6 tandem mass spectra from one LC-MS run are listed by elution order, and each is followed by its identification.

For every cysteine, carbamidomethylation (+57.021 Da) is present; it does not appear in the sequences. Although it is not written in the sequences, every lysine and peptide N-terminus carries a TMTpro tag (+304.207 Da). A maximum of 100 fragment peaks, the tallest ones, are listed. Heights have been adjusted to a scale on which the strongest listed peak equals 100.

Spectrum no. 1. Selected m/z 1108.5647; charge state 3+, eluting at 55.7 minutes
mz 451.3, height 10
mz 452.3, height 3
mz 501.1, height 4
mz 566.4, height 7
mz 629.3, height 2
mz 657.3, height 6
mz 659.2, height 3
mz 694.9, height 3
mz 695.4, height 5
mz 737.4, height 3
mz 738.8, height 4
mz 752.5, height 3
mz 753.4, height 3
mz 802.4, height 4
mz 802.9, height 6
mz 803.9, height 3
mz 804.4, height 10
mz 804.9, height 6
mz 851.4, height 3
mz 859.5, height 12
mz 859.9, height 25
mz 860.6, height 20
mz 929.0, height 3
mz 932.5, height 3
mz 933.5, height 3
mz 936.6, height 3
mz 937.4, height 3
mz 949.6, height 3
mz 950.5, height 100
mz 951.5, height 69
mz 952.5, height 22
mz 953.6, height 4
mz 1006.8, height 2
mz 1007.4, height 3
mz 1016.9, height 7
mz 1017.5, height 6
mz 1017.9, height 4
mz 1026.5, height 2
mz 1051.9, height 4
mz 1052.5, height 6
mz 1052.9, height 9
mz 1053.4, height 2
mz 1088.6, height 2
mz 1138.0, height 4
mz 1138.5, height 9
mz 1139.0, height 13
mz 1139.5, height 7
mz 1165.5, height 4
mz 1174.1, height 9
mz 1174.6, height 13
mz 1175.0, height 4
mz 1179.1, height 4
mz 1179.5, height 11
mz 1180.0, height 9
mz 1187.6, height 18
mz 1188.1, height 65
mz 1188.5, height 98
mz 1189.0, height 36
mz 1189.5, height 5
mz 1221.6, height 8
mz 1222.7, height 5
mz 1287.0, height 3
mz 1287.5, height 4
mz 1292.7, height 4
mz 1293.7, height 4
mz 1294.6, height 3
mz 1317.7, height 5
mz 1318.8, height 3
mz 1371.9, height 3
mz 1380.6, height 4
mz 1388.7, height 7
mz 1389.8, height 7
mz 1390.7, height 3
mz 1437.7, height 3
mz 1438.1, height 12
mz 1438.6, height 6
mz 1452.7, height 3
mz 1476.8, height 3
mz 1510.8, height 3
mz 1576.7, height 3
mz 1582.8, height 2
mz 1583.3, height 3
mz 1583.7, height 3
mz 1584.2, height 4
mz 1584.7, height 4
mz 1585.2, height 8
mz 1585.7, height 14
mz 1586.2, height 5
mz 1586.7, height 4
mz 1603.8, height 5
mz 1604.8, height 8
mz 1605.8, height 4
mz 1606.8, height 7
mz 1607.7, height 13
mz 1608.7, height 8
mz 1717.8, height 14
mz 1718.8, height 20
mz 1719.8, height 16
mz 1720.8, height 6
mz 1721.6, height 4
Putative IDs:
  KCEQYASQNPGCAN[Deamidated]GVPTSVDK (prob. 95%)
Mass error: -0.6 ppm
Residues whose order the peaks leave open: C2-E3, Q4-Y5, S7-Q8, P10-G11, N14-G15, P17-T18, S19-V20
Marked peaks:
451.3: y1
566.4: y2
752.5: y4
950.5: y6
1221.6: y9
1292.7: y10
1452.7: y11
1606.8: y13
804.4: y13++
737.4: b1
1026.5: b3
1317.7: b5
1388.7: b6
1603.8: b8
1717.8: b9
859.5: b9++
936.6: b11++
1138.5: b15++
1188.1: b16++
932.5: y6-H2O
1088.6: y8-H2O
1585.7: b8-H2O
452.3: y1 M+1
951.5: y6 M+1
1222.7: y9 M+1
1318.8: b5 M+1
1389.8: b6 M+1

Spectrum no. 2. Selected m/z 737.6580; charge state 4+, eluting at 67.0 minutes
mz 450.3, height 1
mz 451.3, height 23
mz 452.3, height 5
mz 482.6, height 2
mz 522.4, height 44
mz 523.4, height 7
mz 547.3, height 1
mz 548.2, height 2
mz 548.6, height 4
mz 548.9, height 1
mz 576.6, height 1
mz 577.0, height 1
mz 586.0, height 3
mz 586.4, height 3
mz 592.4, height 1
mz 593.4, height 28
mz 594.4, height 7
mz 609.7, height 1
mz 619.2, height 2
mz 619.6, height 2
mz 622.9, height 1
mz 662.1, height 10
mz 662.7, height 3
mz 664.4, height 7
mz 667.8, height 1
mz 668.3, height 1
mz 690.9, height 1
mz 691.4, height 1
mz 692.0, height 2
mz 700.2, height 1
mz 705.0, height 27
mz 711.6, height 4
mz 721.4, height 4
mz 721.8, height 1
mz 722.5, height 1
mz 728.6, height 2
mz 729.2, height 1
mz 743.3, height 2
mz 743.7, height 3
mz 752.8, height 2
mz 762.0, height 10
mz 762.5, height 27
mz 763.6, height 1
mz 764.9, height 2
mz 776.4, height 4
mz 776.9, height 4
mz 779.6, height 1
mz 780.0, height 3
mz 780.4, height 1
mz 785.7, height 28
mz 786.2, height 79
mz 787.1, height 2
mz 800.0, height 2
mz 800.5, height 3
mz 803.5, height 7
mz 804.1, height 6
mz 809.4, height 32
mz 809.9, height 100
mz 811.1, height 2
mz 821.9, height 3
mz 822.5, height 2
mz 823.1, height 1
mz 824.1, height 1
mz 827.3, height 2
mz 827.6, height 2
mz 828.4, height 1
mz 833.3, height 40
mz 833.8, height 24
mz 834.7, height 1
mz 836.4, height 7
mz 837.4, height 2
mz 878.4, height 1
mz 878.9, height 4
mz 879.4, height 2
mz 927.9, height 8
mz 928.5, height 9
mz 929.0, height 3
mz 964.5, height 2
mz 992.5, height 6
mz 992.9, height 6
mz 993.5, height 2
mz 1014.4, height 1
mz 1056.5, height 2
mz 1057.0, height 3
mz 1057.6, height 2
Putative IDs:
  TVTVGVRPEHFDIVEQN[Deamidated]GAAAK (prob. 90%)
Mass error: -1.1 ppm
Residues whose order the peaks leave open: T1-G5, V6-D12, I13-V14
Marked peaks:
451.3: y1
522.4: y2
593.4: y3
664.4: y4
721.4: y5
836.4: y6
762.5: b5
821.9: b12++
928.5: b14++
662.1: b15+++
1056.5: b16++
705.0: b16+++
786.2: b19+++
809.9: b20+++
833.3: b21+++
452.3: y1 M+1
523.4: y2 M+1
594.4: y3 M+1
763.6: b5 M+1
837.4: y6 M+1

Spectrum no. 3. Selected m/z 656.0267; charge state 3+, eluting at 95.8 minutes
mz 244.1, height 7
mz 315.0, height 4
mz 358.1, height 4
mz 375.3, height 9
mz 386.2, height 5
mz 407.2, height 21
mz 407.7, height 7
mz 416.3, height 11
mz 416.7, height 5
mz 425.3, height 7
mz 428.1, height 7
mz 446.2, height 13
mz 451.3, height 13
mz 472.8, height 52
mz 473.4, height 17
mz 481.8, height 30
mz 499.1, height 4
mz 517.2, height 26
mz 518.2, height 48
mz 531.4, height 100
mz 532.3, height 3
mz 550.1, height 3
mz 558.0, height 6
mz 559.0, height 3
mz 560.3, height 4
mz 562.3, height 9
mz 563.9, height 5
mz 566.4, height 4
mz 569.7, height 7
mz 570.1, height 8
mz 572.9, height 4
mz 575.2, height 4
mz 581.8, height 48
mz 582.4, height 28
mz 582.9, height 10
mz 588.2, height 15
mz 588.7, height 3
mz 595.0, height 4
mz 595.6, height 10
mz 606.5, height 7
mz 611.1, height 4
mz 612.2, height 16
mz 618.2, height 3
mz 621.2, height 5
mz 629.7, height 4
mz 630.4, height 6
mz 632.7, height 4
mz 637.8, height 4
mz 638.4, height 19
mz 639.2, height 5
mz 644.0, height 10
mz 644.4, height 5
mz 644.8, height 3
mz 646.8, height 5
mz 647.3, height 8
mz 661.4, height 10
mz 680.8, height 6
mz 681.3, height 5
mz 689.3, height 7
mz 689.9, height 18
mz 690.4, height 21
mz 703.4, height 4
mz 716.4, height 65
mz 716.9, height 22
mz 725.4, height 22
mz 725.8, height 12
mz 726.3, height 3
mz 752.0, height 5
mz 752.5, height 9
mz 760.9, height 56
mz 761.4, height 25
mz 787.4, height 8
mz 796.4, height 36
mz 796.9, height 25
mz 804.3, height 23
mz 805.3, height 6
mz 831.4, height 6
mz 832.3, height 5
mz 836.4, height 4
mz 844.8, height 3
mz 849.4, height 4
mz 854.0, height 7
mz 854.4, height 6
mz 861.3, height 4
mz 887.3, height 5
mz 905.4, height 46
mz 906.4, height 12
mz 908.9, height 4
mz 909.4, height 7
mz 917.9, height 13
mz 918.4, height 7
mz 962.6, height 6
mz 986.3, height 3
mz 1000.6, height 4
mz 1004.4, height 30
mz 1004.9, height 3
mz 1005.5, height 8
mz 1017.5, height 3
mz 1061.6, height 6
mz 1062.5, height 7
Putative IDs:
  SGLVTSLVTDTAAADQL (prob. 90%)
Mass error: -0.4 ppm
Residues whose order the peaks leave open: S1-L3, T5-S6, D15-Q16
Marked peaks:
375.3: y3
446.2: y4
517.2: y5
588.2: y6
689.3: y7
804.3: y8
905.4: y9
1004.4: y10
562.3: b3
661.4: b4
849.4: b6
962.6: b7
1061.6: b8
531.4: b8++
581.8: b9++
689.9: b11++
725.4: b12++
760.9: b13++
796.4: b14++
917.9: b16++
358.1: y3-NH3
716.4: b12-H2O++
805.3: y8 M+1
906.4: y9 M+1

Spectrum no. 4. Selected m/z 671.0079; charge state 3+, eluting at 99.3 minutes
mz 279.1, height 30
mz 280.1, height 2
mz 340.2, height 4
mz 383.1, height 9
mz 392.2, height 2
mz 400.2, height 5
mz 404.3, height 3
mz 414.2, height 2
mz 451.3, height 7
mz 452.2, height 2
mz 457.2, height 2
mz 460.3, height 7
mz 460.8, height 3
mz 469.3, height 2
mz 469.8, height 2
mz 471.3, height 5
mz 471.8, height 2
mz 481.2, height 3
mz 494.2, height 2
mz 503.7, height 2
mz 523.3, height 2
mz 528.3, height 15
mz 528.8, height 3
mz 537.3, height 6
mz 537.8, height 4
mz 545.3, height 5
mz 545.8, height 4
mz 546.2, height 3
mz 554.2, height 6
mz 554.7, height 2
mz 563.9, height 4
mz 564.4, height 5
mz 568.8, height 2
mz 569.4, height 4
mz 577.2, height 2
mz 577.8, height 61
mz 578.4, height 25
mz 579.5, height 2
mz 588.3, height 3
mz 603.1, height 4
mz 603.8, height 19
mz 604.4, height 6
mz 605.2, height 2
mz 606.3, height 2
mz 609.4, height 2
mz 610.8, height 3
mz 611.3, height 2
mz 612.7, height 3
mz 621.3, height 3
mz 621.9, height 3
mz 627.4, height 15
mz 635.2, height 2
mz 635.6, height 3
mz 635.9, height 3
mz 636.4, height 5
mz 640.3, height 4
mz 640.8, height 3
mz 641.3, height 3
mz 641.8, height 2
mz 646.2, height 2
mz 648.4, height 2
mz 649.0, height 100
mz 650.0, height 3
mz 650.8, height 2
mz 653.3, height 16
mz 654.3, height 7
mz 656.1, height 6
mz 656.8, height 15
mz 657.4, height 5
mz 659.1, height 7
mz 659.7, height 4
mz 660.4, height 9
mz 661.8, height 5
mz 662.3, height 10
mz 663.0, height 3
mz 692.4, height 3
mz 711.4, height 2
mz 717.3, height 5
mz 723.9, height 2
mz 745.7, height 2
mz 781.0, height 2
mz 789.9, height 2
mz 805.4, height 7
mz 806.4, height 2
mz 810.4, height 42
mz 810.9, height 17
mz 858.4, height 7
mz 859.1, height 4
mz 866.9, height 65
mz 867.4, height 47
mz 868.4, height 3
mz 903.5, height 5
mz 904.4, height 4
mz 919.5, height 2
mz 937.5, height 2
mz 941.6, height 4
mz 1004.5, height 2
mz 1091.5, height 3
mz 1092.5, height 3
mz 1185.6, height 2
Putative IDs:
  DGSQASEQVLNWLPY (prob. 90%)
Mass error: -0.0 ppm
Residues whose order the peaks leave open: D1-S3, Q4-V9, P14-Y15
Marked peaks:
279.1: y2
578.4: y4
805.4: y6
564.4: b3
603.8: b9++
660.4: b10++
810.4: b12++
866.9: b13++
579.5: y4 M+1
806.4: y6 M+1

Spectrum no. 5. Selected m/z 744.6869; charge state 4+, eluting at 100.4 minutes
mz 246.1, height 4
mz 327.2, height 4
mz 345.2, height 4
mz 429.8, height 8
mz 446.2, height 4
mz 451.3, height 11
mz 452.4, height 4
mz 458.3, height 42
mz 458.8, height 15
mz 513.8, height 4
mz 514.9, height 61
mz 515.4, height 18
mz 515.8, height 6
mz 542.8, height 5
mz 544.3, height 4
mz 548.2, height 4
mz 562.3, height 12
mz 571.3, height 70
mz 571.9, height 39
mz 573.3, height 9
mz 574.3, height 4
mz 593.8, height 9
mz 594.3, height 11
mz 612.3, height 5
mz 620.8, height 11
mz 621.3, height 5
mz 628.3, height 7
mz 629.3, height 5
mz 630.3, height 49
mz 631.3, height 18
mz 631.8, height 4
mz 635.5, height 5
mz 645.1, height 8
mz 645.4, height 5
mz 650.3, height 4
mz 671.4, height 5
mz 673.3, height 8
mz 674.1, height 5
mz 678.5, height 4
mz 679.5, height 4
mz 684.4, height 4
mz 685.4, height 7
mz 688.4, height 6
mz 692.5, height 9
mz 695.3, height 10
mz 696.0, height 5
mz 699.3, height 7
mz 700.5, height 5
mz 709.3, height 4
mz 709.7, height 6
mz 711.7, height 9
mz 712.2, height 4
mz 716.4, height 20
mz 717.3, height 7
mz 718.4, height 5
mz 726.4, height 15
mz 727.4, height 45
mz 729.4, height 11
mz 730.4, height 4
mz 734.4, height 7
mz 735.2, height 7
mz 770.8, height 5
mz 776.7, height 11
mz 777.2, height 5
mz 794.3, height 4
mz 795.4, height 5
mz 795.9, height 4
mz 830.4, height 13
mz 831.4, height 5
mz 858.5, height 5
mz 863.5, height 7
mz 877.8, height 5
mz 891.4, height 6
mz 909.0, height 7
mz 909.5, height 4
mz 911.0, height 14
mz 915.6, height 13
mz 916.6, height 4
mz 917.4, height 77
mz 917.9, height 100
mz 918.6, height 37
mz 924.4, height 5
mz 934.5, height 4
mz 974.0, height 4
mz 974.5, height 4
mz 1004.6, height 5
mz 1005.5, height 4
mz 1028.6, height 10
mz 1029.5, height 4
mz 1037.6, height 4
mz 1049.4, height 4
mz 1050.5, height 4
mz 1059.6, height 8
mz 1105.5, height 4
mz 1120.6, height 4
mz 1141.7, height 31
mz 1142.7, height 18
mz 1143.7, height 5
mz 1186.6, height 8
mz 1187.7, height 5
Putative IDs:
  IAQQIGLLPQTPVAPEAITVGDLVAR picked at isotope +1 (prob. 99%)
Residues whose order the peaks leave open: I1-I5, P9-A14, P15-I18, A25-R26
Marked peaks:
246.1: y2
345.2: y3
458.3: y4
573.3: y5
630.3: y6
729.4: y7
830.4: y8
620.8: y12++
917.9: y18++
974.0: y19++
858.5: b5
429.8: b5++
915.6: b6
1028.6: b7
514.9: b7++
1141.7: b8
571.3: b8++
327.2: y3-H2O
612.3: y6-H2O
727.4: b4-H2O
574.3: y5 M+1
631.3: y6 M+1
730.4: y7 M+1
831.4: y8 M+1
1029.5: b7 M+1
1142.7: b8 M+1

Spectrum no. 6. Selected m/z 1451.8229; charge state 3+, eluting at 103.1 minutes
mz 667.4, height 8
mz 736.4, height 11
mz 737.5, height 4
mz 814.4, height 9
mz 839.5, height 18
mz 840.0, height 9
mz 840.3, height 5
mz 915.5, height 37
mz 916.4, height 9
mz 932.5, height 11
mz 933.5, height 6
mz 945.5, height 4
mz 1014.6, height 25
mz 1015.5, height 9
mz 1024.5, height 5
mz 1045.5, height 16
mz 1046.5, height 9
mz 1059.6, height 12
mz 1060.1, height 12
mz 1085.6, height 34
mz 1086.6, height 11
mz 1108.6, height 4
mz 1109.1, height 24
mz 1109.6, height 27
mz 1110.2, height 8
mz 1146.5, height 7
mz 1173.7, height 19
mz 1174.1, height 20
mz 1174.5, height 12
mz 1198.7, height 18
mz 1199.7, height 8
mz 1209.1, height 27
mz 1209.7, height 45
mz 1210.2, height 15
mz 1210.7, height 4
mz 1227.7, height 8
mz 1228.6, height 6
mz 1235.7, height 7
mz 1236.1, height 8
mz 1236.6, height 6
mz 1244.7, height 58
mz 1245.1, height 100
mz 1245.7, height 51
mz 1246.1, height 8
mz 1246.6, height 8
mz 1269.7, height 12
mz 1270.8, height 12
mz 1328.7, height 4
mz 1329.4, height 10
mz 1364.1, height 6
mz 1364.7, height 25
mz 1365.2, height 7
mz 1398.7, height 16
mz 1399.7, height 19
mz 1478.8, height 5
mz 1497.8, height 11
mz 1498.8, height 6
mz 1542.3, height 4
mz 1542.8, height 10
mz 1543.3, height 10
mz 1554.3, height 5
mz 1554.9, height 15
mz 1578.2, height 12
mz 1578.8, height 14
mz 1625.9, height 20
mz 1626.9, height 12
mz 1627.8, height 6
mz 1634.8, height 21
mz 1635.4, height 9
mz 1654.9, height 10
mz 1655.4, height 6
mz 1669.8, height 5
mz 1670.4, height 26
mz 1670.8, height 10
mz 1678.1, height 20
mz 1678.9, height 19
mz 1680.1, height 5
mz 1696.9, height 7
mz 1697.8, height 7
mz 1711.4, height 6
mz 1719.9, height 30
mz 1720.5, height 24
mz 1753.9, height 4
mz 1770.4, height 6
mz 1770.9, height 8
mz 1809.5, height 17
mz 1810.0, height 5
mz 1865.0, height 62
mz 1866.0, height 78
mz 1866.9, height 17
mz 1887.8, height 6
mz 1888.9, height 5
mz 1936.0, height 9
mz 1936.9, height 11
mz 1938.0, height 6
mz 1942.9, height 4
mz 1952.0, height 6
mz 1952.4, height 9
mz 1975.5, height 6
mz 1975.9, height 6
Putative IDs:
  VSSGTPVITVKPN[Deamidated]SAAVEAAPAAGAVEALAVTFSEK (prob. 90%)
Mass error: +3.9 ppm
Residues whose order the peaks leave open: S2-T5, P6-V7, P12-N13, S14-E18, P21-A22, G24-A25, S34-E35
Marked peaks:
667.4: y3
814.4: y4
915.5: y5
1014.6: y6
1085.6: y7
1198.7: y8
1269.7: y9
1398.7: y10
1497.8: y11
1625.9: y13
1696.9: y14
1865.0: y16
1936.0: y17
1554.9: y26++
1654.9: y28++
1809.5: y31++
1975.5: y35++
736.4: b5
932.5: b7
1045.5: b8
1146.5: b9
1678.1: b11
839.5: b11++
945.5: b13++
1174.1: b18++
1209.7: b19++
1245.1: b20++
1329.4: b22++
1364.7: b23++
1542.8: b27++
1578.8: b28++
1634.8: b29++
1670.4: b30++
1719.9: b31++
1770.4: b32++
1952.4: b35++
1227.7: b10-H2O
737.5: b5 M+1
916.4: y5 M+1
933.5: b7 M+1
1015.5: y6 M+1
1046.5: b8 M+1
1086.6: y7 M+1
1199.7: y8 M+1
1228.6: b10-H2O M+1
1270.8: y9 M+1
1498.8: y11 M+1
1626.9: y13 M+1
1697.8: y14 M+1
1866.0: y16 M+1
1936.9: y17 M+1

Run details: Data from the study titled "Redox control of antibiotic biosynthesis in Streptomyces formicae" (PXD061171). Taxonomy: Streptomyces formicae. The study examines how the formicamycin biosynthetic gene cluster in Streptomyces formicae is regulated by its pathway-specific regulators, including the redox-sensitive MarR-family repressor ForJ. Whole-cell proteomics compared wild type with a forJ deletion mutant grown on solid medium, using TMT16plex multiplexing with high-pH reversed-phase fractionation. The sample: material: whole-cell biomass; medium: SFM agar; time: 5 days growth. The sample was digested using trypsin. Fragment spectra were generated by CID and measured on Orbitrap Eclipse. Fragments were measured at unit resolution, so match them within 0.5 m/z.